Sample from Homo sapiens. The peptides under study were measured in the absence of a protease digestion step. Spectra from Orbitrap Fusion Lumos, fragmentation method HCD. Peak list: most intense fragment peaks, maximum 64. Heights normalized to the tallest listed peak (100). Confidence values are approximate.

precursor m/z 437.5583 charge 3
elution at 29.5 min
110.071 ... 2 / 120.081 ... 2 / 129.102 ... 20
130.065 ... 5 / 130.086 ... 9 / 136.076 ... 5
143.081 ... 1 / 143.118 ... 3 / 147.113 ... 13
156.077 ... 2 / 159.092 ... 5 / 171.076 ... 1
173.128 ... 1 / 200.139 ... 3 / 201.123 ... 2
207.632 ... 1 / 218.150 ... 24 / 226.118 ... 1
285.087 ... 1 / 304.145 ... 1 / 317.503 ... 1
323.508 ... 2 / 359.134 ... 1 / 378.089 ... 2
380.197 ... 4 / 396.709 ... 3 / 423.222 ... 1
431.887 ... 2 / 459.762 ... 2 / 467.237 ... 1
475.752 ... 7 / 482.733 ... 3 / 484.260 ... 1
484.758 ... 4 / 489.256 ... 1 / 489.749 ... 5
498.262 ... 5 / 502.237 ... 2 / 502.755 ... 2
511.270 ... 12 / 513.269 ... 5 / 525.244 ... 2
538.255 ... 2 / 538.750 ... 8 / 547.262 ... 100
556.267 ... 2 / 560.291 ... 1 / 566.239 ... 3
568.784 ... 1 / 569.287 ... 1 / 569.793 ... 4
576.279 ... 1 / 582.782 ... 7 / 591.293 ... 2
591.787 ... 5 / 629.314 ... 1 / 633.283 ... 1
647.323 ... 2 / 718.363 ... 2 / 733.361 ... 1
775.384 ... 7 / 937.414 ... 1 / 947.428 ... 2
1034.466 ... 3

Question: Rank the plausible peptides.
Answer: RTRYSAGWDAK
Match confidence: confident, 99%
Other candidates: none

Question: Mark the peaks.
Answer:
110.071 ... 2 ? / 120.081 ... 2 ? / 129.102 ... 20 y1-H2O+
130.065 ... 5 ? / 130.086 ... 9 y1-NH3+ / 136.076 ... 5 Imm-Y
143.081 ... 1 ? / 143.118 ... 3 ? / 147.113 ... 13 y1+
156.077 ... 2 ? / 159.092 ... 5 Imm-W / 171.076 ... 1 ?
173.128 ... 1 ? / 200.139 ... 3 y2-H2O+ / 201.123 ... 2 y2-NH3+
207.632 ... 1 b3++ / 218.150 ... 24 y2+ / 226.118 ... 1 ?
285.087 ... 1 ? / 304.145 ... 1 ? / 317.503 ... 1 ?
323.508 ... 2 ? / 359.134 ... 1 GWD internal / 378.089 ... 2 ?
380.197 ... 4 ? / 396.709 ... 3 b7++ / 423.222 ... 1 ?
431.887 ... 2 precursor-NH3+++ / 459.762 ... 2 ? / 467.237 ... 1 ?
475.752 ... 7 ? / 482.733 ... 3 ? / 484.260 ... 1 ?
484.758 ... 4 ? / 489.256 ... 1 ? / 489.749 ... 5 b8++
498.262 ... 5 ? / 502.237 ... 2 ? / 502.755 ... 2 ?
511.270 ... 12 ? / 513.269 ... 5 ? / 525.244 ... 2 ?
538.255 ... 2 b9-H2O++ / 538.750 ... 8 b9-NH3++ / 547.262 ... 100 b9++
556.267 ... 2 ? / 560.291 ... 1 b4-NH3+ / 566.239 ... 3 ?
568.784 ... 1 y10-H2O++ / 569.287 ... 1 y10-H2O++ 13C / 569.793 ... 4 ?
576.279 ... 1 y5+ / 582.782 ... 7 b10++ / 591.293 ... 2 ?
591.787 ... 5 ? / 629.314 ... 1 ? / 633.283 ... 1 ?
647.323 ... 2 ? / 718.363 ... 2 b6-NH3+ / 733.361 ... 1 ?
775.384 ... 7 b7-NH3+ / 937.414 ... 1 ? / 947.428 ... 2 ?
1034.466 ... 3 ?